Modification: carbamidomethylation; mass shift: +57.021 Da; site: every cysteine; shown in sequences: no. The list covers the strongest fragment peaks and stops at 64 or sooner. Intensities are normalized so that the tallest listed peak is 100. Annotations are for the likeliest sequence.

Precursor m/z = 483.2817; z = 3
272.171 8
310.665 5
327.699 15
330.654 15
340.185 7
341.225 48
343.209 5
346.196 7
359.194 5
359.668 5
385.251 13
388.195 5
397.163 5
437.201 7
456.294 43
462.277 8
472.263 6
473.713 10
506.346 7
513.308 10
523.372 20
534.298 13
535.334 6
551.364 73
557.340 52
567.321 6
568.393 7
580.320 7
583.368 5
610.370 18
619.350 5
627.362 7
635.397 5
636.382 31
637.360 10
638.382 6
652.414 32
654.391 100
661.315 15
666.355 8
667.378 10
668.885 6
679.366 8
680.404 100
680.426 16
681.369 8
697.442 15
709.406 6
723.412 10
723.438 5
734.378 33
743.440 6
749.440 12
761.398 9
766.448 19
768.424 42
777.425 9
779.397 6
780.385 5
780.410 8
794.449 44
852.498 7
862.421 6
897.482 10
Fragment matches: 272.171 -> y2 +PR, 385.251 -> y3 +L, 456.294 -> y4 +A, 557.340 -> y5 +T, 654.391 -> y6 +P, 327.699 -> y6²⁺, 768.424 -> y7 +N, 897.482 -> y8 +E, 341.225 -> b3 +RAL, 551.364 -> b5 +PL, 680.404 -> b6 +E, 794.449 -> b7 +N, 637.360 -> b12²⁺, 636.382 -> y6-H2O, 777.425 -> b7-NH3, 580.320 -> b11-NH3²⁺, 523.372 -> a5, 652.414 -> a6, 340.185 -> PLE internal
Interpretation: RALPLENPTALPR
Assignment confidence: 99%
Could also be: none
PTMs: none; Precursor error: -5.1 ppm; Share of listed intensity explained: 63%; Cleavages seen: 9 of 12; Source protein: UDP-N-acetylmuramate--L-alanine ligase (murC, B8H086); Organism: Caulobacter vibrioides

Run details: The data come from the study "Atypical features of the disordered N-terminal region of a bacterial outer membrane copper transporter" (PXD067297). The biological source of the sample is Caulobacter vibrioides NA1000. The sample was digested using trypsin. The data come from timsTOF Pro.